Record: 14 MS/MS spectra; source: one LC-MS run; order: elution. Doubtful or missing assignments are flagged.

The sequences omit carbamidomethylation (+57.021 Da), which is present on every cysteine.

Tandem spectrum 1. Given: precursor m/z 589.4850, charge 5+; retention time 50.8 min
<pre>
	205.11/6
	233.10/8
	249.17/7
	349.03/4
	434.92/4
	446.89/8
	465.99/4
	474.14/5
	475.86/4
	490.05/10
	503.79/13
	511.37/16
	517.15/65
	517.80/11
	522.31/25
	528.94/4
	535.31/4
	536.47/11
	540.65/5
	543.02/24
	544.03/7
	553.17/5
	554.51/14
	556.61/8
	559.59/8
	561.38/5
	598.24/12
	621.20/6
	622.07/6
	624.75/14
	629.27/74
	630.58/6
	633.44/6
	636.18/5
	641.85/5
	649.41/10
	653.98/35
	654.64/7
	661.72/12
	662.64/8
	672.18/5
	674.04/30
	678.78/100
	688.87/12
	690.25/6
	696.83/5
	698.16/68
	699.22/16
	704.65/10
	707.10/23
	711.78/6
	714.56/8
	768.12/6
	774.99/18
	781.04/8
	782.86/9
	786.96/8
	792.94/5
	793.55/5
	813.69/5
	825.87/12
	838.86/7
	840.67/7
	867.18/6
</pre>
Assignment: TMVVHEKPDDLGRGGN(deam)EESTKTGNAGSR, tentative, 50%; TMVVHEKPDDLGR(cit)GGNEESTKTGNAGSR, doubtful, 20%; TMVVHEKPDDLGRGGNEESTKTGNAGSR with an M+1 precursor, doubtful, 10%
Measured neutral mass: 2942.389 Da
Peak labels (best match): 205.11 a2, 233.10 b2, 490.05 y10 2+, 554.51 y11 2+ or y17-H2O 3+, 561.38 y6, 598.24 y18 3+, 704.65 y14 2+, 707.10 y21 3+

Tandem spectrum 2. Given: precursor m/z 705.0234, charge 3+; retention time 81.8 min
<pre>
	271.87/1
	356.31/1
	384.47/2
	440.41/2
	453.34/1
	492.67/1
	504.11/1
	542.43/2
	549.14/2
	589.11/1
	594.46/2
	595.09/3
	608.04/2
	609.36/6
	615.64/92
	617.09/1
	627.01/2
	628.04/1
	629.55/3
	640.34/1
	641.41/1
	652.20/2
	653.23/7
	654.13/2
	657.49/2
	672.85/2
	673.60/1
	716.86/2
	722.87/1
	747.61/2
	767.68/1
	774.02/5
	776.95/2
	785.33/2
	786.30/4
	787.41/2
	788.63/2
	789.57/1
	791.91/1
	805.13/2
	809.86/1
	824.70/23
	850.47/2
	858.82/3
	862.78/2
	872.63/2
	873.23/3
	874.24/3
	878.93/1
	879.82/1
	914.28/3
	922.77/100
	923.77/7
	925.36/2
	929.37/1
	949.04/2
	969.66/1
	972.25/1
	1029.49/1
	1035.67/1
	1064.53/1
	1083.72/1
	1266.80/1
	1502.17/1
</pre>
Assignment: VGIPVTDEN(deam)GNRLGESANAAK, leaning, 70%; VGIPVTDENGN(deam)RLGESANAAK, doubtful, 15%
Measured neutral mass: 2112.048 Da
Peak labels (best match): 615.64 y18 3+, 652.20 y13 2+, 653.23 y19 3+, 747.61 y8, 774.02 y15 2+, 824.70 y16 2+, 874.24 y17 2+, 922.77 y18 2+

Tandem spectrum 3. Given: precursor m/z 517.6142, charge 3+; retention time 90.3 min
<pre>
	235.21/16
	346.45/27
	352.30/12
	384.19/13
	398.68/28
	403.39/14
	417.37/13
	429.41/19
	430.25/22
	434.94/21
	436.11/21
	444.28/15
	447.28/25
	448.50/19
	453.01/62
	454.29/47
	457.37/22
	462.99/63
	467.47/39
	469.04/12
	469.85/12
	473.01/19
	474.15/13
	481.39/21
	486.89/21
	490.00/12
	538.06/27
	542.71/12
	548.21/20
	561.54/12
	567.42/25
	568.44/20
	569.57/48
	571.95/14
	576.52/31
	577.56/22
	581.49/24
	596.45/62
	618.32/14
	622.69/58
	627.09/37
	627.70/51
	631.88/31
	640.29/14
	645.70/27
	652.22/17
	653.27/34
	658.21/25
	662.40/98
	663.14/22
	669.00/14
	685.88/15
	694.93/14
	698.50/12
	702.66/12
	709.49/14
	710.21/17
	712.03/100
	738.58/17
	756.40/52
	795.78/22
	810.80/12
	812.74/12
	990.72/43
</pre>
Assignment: KVWFPHELGGPGAR, confident, 99%
Modifications: none; Calculated mass: 1549.8154 Da; Error: +3.5 ppm; Backbone bonds with an ion: 10 of 13; Measured neutral mass: 1549.821 Da; Stretches of unproven order: L8-G9, P11-G12, A13-R14
Peak labels: 447.28 y9 2+, 457.37 y5, 462.99 b7 2+, 548.21 b9 2+, 561.54 b4, 569.57 y11 2+, 576.52 b10 2+, 653.27 b12 2+, 662.40 y12 2+, 712.03 y13 2+, 756.40 y8, 990.72 y10

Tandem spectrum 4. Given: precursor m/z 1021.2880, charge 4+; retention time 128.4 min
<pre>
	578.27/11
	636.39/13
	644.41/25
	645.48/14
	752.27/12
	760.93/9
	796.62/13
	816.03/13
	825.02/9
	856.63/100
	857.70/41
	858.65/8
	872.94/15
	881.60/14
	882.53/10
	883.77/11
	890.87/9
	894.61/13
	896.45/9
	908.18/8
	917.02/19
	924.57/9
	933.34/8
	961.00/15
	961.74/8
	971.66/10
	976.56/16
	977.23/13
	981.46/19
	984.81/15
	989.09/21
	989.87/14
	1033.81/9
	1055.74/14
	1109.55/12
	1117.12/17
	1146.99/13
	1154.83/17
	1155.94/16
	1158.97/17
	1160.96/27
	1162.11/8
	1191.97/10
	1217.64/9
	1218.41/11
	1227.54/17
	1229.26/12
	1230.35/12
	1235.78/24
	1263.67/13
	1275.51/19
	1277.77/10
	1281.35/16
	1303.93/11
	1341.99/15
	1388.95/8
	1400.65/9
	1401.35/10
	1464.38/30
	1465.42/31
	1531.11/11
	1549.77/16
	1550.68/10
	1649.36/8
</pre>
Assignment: KIHEEEVRELQEQLAQ(deam)QQVHVEMDVAKPDLTAALR, tentative, 55%; KIHEEEVRELQEQLAQQQ(deam)VHVEMDVAKPDLTAALR, doubtful, 20%; KIHEEEVRELQEQLAQQ(deam)QVHVEMDVAKPDLTAALR, doubtful, 15%
Measured neutral mass: 4081.123 Da
Peak labels (best match): 644.41 y6, 645.48 y6 iso1, 760.93 b12 2+, 825.02 b13 2+, 856.63 y8, 857.70 y8 iso1, 881.60 b14 2+, 883.77 y16 2+, 917.02 b15 2+, 933.34 y17 2+, 984.81 y9, 1055.74 y10, 1154.83 y11, 1235.78 a10 or y32 3+, 1341.99 b22 2+, 1464.38 b24 2+

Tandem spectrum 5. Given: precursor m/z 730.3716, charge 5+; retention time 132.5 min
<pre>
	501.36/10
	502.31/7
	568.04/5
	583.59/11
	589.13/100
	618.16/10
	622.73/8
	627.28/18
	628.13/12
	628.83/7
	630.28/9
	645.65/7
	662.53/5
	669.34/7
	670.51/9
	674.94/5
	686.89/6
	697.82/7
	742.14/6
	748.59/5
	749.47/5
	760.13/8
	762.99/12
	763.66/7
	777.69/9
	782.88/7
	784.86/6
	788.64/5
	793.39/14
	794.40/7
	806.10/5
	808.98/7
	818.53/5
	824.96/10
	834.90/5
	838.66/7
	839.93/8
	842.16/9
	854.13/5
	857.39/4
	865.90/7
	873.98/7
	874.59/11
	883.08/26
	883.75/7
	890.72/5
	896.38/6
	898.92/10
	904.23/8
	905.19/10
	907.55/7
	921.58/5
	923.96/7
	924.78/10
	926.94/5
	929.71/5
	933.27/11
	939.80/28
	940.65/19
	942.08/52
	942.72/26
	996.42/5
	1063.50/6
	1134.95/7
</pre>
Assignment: FNGGGHINHSIFWTNLSPNGGGEPQGELLEAIKR with an M+1 precursor, tentative, 40%; FNGGGHINHSIFWTNLSPN(deam)GGGEPQGELLEAIKR, doubtful, 25%; FN(deam)GGGHINHSIFWTNLSPNGGGEPQGELLEAIKR, doubtful, 15%; FNGGGHINHSIFWTN(deam)LSPNGGGEPQGELLEAIKR, doubtful, 5%
Measured neutral mass: 3646.822 Da (M+1 peak)
Peak labels (best match): 589.13 y17 3+, 618.16 y18 3+, 627.28 y11 2+, 777.69 y15 2+, 842.16 b15 2+, 883.08 y17 2+, 905.19 y25 3+, 942.08 b17 2+

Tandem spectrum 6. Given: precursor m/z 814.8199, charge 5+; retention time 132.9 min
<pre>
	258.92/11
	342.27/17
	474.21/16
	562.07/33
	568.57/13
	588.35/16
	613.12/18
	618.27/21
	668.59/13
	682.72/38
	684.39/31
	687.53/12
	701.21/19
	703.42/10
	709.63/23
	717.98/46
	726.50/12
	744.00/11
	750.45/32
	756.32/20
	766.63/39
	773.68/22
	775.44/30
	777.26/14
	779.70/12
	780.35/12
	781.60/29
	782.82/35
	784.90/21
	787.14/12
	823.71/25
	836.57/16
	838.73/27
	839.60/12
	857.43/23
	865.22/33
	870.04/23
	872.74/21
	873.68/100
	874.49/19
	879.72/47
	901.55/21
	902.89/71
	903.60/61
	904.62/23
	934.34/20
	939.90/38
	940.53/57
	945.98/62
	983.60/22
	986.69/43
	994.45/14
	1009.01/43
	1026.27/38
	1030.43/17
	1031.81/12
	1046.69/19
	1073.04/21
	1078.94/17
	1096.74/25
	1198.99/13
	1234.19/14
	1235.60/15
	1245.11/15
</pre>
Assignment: no confident match
Measured neutral mass: 4069.063 Da

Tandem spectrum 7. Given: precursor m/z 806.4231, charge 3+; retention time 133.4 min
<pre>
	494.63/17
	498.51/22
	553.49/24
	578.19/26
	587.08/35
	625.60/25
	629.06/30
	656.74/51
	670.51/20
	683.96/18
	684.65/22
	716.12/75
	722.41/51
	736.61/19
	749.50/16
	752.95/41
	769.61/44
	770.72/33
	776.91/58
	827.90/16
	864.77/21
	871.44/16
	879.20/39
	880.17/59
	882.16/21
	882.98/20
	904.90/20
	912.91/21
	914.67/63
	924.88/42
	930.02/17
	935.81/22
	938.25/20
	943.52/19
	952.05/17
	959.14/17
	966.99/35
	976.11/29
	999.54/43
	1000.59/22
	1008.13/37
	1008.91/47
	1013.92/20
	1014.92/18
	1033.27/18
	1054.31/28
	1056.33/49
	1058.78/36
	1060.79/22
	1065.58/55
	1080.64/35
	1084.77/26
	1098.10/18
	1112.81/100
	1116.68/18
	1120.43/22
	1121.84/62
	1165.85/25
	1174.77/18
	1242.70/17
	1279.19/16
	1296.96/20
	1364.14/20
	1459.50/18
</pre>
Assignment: SVSEDRLLIAGTDSSDLQQ(deam)ILR, tentative, 40%; SVSEDRLLIAGTDSSDLQ(deam)QILR, tentative, 40%; SVSEDR(cit)LLIAGTDSSDLQQILR, doubtful, 5%
Measured neutral mass: 2416.247 Da
Peak labels (best match): 670.51 b13-H2O 2+, 871.44 b17-H2O 2+, 1008.13 y18 2+, 1008.91 b19 2+, 1060.79 y9, 1065.58 b20 2+, 1084.77 b10, 1121.84 b21 2+, 1165.85 y21 2+, 1242.70 b12

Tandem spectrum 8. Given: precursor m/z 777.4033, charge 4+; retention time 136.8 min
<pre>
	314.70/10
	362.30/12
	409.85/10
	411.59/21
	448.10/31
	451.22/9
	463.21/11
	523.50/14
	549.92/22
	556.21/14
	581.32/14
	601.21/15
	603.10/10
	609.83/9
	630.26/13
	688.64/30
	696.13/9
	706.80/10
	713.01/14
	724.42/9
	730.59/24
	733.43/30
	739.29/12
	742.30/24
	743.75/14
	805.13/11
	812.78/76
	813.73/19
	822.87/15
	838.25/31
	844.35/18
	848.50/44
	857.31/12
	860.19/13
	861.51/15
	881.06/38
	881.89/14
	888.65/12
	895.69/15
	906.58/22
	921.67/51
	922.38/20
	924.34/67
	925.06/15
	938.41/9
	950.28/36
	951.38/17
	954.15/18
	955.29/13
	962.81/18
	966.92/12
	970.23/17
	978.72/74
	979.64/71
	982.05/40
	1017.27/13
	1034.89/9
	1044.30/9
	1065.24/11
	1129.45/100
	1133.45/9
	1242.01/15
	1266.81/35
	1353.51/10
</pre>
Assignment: YGKDATNVGDEGGFAPNILENKEALELLK with an M+1 precursor, doubtful, 35%; YGKDATNVGDEGGFAPN(deam)ILENKEALELLK, doubtful, 30%; YGKDATNVGDEGGFAPNILEN(deam)KEALELLK, doubtful, 15%
Measured neutral mass: 3105.584 Da (M+1 peak)
Peak labels (best match): 706.80 b14 2+ or y12 2+, 742.30 b15 2+, 812.78 y14 2+, 906.58 b9, 921.67 y16 2+, 950.28 y17 2+, 962.81 y27 3+, 978.72 y18 2+, 1129.45 y21 2+, 1133.45 b11-NH3

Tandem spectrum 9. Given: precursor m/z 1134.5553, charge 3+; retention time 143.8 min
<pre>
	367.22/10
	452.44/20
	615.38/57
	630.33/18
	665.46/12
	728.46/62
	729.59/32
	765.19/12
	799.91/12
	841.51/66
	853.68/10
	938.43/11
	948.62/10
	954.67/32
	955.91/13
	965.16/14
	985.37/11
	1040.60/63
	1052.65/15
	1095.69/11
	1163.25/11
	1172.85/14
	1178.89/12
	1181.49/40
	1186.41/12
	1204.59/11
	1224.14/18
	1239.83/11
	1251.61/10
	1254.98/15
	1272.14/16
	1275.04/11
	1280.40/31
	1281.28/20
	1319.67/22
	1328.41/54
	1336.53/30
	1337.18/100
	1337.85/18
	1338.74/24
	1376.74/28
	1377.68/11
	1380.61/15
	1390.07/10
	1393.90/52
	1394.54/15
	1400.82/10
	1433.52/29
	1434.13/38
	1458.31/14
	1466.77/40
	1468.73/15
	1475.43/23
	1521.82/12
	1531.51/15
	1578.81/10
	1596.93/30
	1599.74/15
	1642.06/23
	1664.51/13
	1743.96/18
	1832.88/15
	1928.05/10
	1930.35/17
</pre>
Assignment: IEGSDKVPVDPATYGQFYGGDSYIILYNYR with an M+1 precursor, fairly confident, 90%
Modifications: none; Calculated mass: 3399.6299 Da; Backbone bonds with an ion: 14 of 29; Measured neutral mass: 3400.644 Da (M+1 peak); Stretches of unproven order: I1-K6, V7-D10, P11-Y14, G15-Q16, S22-Y23, N28-R30
Peak labels: 452.44 y3, 615.38 y4, 630.33 b6, 728.46 y5, 729.59 y5 iso1, 841.51 y6, 954.67 y7, 965.16 y16 2+, 1040.60 b10, 1181.49 y20 2+, 1204.59 y9, 1224.14 b23 2+, 1280.40 b24 2+, 1319.67 y10, 1376.74 y11, 1377.68 y11 iso1, 1393.90 b26 2+, 1434.13 y12, 1475.43 b27 2+, 1578.81 y13-H2O, 1596.93 y13, 1743.96 y14

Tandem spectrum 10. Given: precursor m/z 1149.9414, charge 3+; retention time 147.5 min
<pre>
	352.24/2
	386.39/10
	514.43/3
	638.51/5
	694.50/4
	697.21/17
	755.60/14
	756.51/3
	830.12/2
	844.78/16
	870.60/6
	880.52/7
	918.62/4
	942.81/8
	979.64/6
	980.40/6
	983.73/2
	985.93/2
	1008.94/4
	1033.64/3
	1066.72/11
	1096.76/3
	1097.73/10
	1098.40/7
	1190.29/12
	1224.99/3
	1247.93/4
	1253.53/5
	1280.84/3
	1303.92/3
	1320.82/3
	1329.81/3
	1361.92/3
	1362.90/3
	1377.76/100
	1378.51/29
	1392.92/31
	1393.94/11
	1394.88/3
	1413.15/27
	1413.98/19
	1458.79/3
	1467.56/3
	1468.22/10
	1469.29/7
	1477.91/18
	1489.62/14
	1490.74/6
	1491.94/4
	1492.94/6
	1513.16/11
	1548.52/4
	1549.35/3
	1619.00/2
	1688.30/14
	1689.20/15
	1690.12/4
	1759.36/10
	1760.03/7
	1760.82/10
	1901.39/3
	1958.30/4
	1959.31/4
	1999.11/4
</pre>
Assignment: MGYAAEAPYDAIHVGAAAPVVPQ(deam)ALIDQLKPGGR, tentative, 55%
Measured neutral mass: 3446.802 Da
Peak labels: 352.24 b3, 386.39 y4, 514.43 y5, 694.50 b7, 755.60 y7, 756.51 y7 iso1, 870.60 y8, 942.81 y28 3+ or y19-H2O 2+, 983.73 y9, 985.93 y29 3+, 1096.76 y10, 1098.40 y22 2+, 1190.29 y24 2+, 1247.93 y25 2+, 1253.53 b12, 1280.84 b26-H2O 2+, 1377.76 y27 2+, 1413.15 y28 2+, 1468.22 b29 2+, 1477.91 y29 2+, 1489.62 b14, 1490.74 b14 iso1, 1492.94 y14, 1513.16 y30 2+, 1689.20 y16, 1690.12 y16 iso1

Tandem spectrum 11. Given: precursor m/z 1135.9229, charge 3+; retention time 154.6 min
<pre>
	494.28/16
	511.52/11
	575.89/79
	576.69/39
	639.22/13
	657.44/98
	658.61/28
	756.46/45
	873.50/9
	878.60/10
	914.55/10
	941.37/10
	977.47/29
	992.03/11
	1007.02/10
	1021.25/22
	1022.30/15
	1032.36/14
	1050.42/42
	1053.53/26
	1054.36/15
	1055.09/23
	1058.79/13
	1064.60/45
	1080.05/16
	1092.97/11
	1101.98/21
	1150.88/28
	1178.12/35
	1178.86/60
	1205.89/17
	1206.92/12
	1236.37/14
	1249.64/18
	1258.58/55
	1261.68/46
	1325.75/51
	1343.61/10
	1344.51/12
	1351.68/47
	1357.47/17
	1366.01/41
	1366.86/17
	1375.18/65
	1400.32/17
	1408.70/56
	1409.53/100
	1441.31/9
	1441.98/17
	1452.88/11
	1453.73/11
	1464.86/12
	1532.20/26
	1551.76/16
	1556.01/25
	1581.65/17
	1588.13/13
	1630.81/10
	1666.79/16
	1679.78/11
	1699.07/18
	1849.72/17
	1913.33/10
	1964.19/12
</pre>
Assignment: TIQFVDWCPTGFKVGIN(deam)YQPPTVVPGGDLAK, leaning, 65%; TIQFVDWCPTGFKVGINYQ(deam)PPTVVPGGDLAK, doubtful, 5%
Measured neutral mass: 3404.747 Da
Peak labels (best match): 575.89 y12 2+, 657.44 y7, 658.61 y7 iso1, 756.46 y8, 873.50 b7-NH3, 977.47 y19 2+, 1032.36 b8-H2O, 1050.42 b8, 1053.53 y11, 1054.36 y11 iso1, 1064.60 b18 2+, 1080.05 y21 2+, 1150.88 y12, 1178.86 y23 2+, 1249.64 y24-H2O 2+, 1258.58 y24 2+, 1261.68 y13-NH3, 1325.75 b23 2+, 1351.68 y25 2+, 1375.18 b24 2+, 1400.32 y26-H2O 2+, 1409.53 y26 2+, 1441.98 y14, 1532.20 y28 2+, 1630.81 b30 2+, 1679.78 b14

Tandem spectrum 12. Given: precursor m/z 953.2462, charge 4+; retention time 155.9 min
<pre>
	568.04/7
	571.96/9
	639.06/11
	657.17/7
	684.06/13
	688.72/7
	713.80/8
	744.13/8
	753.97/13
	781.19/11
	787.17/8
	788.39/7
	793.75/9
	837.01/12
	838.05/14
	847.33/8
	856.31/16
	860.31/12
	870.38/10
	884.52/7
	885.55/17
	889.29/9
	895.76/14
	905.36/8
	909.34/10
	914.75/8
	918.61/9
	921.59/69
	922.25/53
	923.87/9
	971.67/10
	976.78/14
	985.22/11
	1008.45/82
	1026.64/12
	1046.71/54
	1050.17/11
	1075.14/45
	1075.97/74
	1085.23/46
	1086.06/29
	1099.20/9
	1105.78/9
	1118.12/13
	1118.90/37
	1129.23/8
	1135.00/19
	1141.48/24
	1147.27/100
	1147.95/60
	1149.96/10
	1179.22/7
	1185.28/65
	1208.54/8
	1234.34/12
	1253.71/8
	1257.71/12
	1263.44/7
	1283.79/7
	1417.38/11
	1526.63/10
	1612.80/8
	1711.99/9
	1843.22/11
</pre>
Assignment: WALSQSNPSALRETVVEVPQVTWEDIGGLEDVKR with an M+1 precursor, tentative, 40%; WALSQSN(deam)PSALRETVVEVPQVTWEDIGGLEDVKR, doubtful, 30%; WALSQ(deam)SNPSALRETVVEVPQVTWEDIGGLEDVKR, doubtful, 5%; WALSQSNPSALRETVVEVPQ(deam)VTWEDIGGLEDVKR, doubtful, 5%
Measured neutral mass: 3808.956 Da (M+1 peak)
Peak labels (best match): 856.31 y8-NH3 or a8, 870.38 b16 2+, 884.52 b8, 885.55 y23 3+, 921.59 y16 2+, 1008.45 y27 3+, 1026.64 y18-H2O 2+, 1046.71 y28 3+, 1075.14 y29 3+, 1085.23 y19 2+, 1118.12 y30 3+, 1135.00 y20 2+, 1185.28 y21 2+, 1208.54 y33 3+, 1283.79 a12

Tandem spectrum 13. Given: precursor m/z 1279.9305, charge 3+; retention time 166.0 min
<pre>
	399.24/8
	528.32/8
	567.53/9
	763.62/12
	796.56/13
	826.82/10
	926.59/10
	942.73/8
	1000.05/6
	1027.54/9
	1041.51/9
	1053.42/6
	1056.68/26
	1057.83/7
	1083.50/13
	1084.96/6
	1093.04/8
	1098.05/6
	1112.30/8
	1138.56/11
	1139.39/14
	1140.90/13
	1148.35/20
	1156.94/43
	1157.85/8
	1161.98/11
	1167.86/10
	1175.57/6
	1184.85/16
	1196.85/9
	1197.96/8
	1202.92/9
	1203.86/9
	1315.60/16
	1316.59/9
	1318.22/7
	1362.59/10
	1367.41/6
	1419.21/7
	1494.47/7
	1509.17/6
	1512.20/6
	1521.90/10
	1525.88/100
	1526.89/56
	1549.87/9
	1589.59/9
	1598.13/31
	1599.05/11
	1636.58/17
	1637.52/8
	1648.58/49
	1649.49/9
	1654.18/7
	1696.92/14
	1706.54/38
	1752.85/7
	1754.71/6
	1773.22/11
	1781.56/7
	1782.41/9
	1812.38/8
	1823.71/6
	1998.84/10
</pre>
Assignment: LTVIDTPGFGDHINNEN(deam)CWQPIMQFINDQYEK, tentative, 40%; LTVIDTPGFGDHINN(deam)ENCWQPIMQFINDQYEK, doubtful, 25%; LTVIDTPGFGDHIN(deam)NENCWQPIMQFINDQYEK, doubtful, 25%
Measured neutral mass: 3836.770 Da
Peak labels (best match): 567.53 y4, 763.62 y12 2+, 796.56 y6, 926.59 b9-H2O, 1000.05 b18 2+, 1056.68 y8, 1057.83 y8 iso1, 1093.04 b19 2+, 1148.35 b20-H2O 2+, 1156.94 b20 2+, 1184.85 y9, 1196.85 b21-H2O 2+, 1315.60 y10, 1316.59 y10 iso1, 1419.21 y22 2+, 1525.88 y12, 1526.89 y12 iso1, 1549.87 y25 2+, 1589.59 y26-H2O 2+, 1598.13 y26 2+, 1636.58 b28 2+, 1648.58 y27 2+, 1654.18 y13, 1706.54 y28 2+, 1773.22 b30-H2O 2+, 1812.38 y30 2+, 1998.84 b18

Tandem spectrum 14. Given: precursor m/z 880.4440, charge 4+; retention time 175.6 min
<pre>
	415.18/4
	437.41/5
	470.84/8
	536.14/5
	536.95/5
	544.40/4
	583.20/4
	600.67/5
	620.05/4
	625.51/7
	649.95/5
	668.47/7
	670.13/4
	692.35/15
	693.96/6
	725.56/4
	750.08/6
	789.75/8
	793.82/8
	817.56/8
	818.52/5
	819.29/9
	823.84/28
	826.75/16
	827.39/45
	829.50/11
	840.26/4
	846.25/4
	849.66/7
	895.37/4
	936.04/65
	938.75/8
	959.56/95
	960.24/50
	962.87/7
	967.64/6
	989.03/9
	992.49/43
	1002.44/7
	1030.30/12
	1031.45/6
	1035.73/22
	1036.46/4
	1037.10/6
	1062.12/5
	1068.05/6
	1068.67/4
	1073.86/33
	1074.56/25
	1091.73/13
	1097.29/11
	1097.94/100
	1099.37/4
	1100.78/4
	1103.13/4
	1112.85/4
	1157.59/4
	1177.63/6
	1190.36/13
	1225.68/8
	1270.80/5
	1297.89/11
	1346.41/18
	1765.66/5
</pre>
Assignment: DLADEVALVDVMEDKLKGEMMDLQHGSLFLR with an M+1 precursor, tentative, 55%; DLADEVALVDVMEDKLKGEMMDLQ(deam)HGSLFLR, doubtful, 30%
Measured neutral mass: 3517.747 Da (M+1 peak)
Peak labels (best match): 415.18 b4, 544.40 b5, 668.47 y17 3+, 692.35 y6, 793.82 y20 3+, 817.56 y14 2+, 826.75 y21 3+, 827.39 b8, 829.50 y7, 959.56 y25 3+, 992.49 y26 3+, 1073.86 y28 3+, 1097.29 y29 3+, 1346.41 y23 2+

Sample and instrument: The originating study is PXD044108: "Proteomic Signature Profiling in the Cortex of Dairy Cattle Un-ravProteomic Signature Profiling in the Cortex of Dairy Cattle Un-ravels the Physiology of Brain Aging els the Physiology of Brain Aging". Sample: Bos taurus. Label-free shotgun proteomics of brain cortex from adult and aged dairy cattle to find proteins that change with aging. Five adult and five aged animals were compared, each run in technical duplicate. Cleaved with trypsin. Setup: LTQ Orbitrap, CID. Expect fragment mass errors of up to 0.5 m/z.